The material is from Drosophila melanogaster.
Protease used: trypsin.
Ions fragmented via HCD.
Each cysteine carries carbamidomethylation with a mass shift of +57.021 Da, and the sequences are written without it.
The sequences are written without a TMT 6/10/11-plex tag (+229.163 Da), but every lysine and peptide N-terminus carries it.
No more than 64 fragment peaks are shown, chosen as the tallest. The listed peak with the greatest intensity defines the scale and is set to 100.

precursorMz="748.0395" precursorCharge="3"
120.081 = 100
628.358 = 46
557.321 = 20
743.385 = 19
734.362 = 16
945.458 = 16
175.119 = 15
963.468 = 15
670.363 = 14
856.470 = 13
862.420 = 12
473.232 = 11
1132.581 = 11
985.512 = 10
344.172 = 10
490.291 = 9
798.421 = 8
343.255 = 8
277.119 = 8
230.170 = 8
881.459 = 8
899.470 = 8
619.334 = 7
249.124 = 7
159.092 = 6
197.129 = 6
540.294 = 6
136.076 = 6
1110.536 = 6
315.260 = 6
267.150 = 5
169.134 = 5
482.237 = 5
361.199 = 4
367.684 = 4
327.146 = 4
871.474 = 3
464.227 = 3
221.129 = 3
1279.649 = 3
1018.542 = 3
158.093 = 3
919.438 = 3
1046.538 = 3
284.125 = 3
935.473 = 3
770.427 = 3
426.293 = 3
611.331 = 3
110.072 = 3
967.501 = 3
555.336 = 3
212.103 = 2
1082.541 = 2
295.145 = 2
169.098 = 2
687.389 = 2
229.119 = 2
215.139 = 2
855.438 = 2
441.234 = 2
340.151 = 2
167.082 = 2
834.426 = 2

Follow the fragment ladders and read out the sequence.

Neutral mass 2241.097 Da (precursor m/z 748.0395, 3+).

y-ion series, C-terminus onward, starting at 19.018 (water plus a proton):
y1 175.119: +156.101 = R
y2 361.199: +186.080 = W
y4 557.321: +196.122 = perhaps P + V (order unknown)
y5 628.358: +71.037 = A
y6 743.385: +115.027 = D
y7 856.470: +113.085 = L/I
y8 985.512: +129.042 = E
y9 1132.581: +147.069 = F
y10 1279.649: +147.068 = F
Final y -> MH+: 962.45 = an unresolved gap

b ions: N-terminus first, starting mass one proton (1.007):
b1 343.255: +342.248 = L/I with the terminal +229.16
b2 490.291: +147.036 = M(+15.99)
b3 619.334: +129.043 = E
b4 734.362: +115.028 = D
b5 862.420: +128.058 = Q
b6 963.468: +101.048 = T
b7 1110.536: +147.068 = F

What the steps support is LM[+15.9949]EDQTFFELDA<196.122>WR; they leave the rest open. Leu and Ile weigh the same, so both are written L.

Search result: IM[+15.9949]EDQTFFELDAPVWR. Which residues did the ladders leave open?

196.122 = PV (calculated 196.121)
Calculated mass 2241.098 Da; observed 2241.097 Da.

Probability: 0.99
Annotated peaks: [(175.119, "y1"), (361.199, "y2"), (557.321, "y4"), (628.358, "y5"), (743.385, "y6"), (856.470, "y7"), (985.512, "y8"), (1132.581, "y9"), (1279.649, "y10"), (343.255, "b1"), (490.291, "b2"), (619.334, "b3"), (734.362, "b4"), (862.420, "b5"), (963.468, "b6"), (1110.536, "b7"), (158.093, "y1-NH3"), (344.172, "y2-NH3"), (540.294, "y4-NH3"), (611.331, "y5-NH3"), (967.501, "y8-H2O"), (426.293, "b2-CH4SO"), (555.336, "b3-CH4SO"), (670.363, "b4-CH4SO"), (798.421, "b5-CH4SO"), (899.470, "b6-CH4SO"), (945.458, "b6-H2O"), (1046.538, "b7-CH4SO"), (315.260, "a1"), (834.426, "a5"), (935.473, "a6"), (1082.541, "a7"), (169.098, "internal AP"), (169.134, "internal PV-CO"), (197.129, "internal PV"), (221.129, "internal TF-CO"), (229.119, "internal LD"), (249.124, "internal TF"), (267.150, "internal FF-CO"), (277.119, "internal FE"), (284.125, "internal DAP"), (295.145, "internal FF"), (120.081, "immonium F"), (159.092, "immonium W"), (230.170, "intact tag")]